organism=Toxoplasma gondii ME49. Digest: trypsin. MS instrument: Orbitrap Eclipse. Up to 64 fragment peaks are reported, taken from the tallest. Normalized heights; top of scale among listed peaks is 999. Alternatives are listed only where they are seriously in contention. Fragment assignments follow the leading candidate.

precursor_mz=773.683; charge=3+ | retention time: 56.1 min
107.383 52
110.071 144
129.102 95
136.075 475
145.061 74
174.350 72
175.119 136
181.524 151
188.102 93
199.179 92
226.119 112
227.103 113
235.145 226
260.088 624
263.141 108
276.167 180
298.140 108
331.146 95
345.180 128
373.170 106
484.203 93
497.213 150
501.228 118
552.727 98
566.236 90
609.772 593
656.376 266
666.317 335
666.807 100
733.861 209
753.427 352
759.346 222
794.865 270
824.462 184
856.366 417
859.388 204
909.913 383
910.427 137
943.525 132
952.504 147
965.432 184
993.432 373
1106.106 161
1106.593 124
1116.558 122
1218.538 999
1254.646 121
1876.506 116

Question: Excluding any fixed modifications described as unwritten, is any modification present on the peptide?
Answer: Yes, it is modified: carbamidomethylation on C16.

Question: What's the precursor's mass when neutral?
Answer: 2318.027 Da, where the mass equals 3 times (m/z − 1.00728).

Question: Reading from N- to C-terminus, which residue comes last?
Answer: R, that is, arginine.

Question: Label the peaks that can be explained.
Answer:
1218.538 y10
260.088 b3
609.772 y10++
856.366 y7
909.913 y16++
993.432 y8
666.317 y11++
794.865 y14++
759.346 y13++
859.388 y15++
965.432 y17-NH3++
276.167 y2
497.213 y8++
110.071 immonium H
175.119 y1
345.180 a4
501.228 b5
226.119 int(PQ)
373.170 b4
552.727 y9-NH3++
484.203 b5-NH3
145.061 b2

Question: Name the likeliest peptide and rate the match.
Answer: SGDLQTEAADLPQHGC(+57.02)FSETR 0.99